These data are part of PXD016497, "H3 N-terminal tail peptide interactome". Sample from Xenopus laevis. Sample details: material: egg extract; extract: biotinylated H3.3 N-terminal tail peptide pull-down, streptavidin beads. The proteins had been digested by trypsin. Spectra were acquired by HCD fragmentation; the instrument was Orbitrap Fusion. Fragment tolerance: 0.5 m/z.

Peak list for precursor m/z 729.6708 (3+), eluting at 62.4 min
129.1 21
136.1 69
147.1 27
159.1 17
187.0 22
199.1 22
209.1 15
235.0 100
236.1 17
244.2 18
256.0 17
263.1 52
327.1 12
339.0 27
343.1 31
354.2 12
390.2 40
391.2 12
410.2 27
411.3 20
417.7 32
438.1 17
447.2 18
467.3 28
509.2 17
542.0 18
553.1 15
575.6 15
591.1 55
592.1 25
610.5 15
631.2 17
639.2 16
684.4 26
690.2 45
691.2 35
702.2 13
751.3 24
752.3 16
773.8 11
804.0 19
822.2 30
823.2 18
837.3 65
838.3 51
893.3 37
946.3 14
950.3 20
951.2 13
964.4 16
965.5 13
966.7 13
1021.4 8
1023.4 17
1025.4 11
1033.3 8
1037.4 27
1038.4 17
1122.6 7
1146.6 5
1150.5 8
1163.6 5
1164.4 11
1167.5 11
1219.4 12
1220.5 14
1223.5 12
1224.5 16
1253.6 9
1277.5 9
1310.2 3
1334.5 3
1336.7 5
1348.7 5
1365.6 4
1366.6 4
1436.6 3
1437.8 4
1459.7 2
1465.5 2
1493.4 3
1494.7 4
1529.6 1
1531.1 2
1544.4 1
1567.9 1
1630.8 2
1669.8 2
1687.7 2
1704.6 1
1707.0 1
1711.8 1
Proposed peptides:
- YVASGDTGAAAGESLFVSNHAY	high
Mods: none | Formula: C96H139N25O34 | Bonds covered: 12 of 21 | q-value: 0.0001 | Order not fixed by the main ion series: Y1-V2, A3-G8, S18-N19, H20-Y22
Ion assignments: 390.2 = y3, 591.1 = y5, 690.2 = y6, 837.3 = y7, 950.3 = y8, 1037.4 = y9, 1223.5 = y11, 1365.6 = y13, 1436.6 = y14, 263.1 = b2, 751.3 = b8, 822.2 = b9, 893.3 = b10, 447.2 = b10 2+, 964.4 = b11, 1021.4 = b12, 1150.5 = b13, 575.6 = b13 2+, 946.3 = b11-H2O, 1219.4 = b14-H2O, 235.0 = a2 or y2-H2O, 136.1 = imm Y, 391.2 = y3 isotope, 592.1 = y5 isotope, 823.2 = b9 isotope, 951.2 = y8 isotope, 1038.4 = y9 isotope, 1366.6 = y13 isotope